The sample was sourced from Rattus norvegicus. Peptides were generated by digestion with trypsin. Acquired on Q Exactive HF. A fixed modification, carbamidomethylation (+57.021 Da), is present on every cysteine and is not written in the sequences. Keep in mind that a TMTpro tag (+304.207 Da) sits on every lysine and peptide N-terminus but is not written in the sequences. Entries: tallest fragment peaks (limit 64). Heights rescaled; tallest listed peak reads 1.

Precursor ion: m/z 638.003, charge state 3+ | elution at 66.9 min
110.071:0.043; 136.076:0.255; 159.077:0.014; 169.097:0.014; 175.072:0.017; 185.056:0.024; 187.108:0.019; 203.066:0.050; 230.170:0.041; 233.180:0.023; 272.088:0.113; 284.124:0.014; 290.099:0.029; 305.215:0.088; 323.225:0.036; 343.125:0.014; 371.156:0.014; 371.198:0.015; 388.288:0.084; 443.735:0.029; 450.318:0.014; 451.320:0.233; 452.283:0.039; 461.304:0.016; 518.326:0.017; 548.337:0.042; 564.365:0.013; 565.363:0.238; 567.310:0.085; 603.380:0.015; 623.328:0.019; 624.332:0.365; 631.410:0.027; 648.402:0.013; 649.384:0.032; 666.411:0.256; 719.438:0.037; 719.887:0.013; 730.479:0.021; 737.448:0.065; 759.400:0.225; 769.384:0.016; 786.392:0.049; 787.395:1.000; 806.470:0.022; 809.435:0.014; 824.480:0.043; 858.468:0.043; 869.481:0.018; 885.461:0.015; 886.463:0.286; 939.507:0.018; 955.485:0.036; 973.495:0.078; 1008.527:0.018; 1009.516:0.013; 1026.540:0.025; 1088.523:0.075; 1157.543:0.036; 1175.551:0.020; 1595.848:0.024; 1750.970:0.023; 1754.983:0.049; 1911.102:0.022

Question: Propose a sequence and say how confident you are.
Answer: FDGYVSDSATNK (99%)

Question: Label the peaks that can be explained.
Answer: y1 451.320; y2 565.363; y3 666.411; y4 737.448; y5 824.480; y6 939.507; y7 1026.540; b1 452.283; b2 567.310; b3 624.332; b4 787.395; b5 886.463; b6 973.495; b7 1088.523; b8 1175.551; y2-NH3 548.337; y3-H2O 648.402; y3-NH3 649.384; y4-H2O 719.438; y5-H2O 806.470; y7-H2O 1008.527; y7-NH3 1009.516; b4-H2O 769.384; b6-H2O 955.485; b8-H2O 1157.543; a4 759.400; a5 858.468; internal SA 159.077; internal VS-H2O 169.097; internal SD-CO 175.072; internal SD-H2O 185.056; internal VS 187.108; internal SD 203.066; internal SDS-H2O 272.088; internal SDS 290.099; imm. Y 136.076; tag ion 305.215

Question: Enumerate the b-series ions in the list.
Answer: b1, b2, b3, b4, b5, b6, b7 and b8.

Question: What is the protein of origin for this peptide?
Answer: Long-chain fatty acid transport protein 1 (Slc27a1, P97849), residues 463 to 474.

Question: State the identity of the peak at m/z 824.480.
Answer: Identity of m/z 824.480: y5 - the last 5 residues (SATNK), charge 1+.

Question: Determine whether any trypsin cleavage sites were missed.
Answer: The peptide contains none.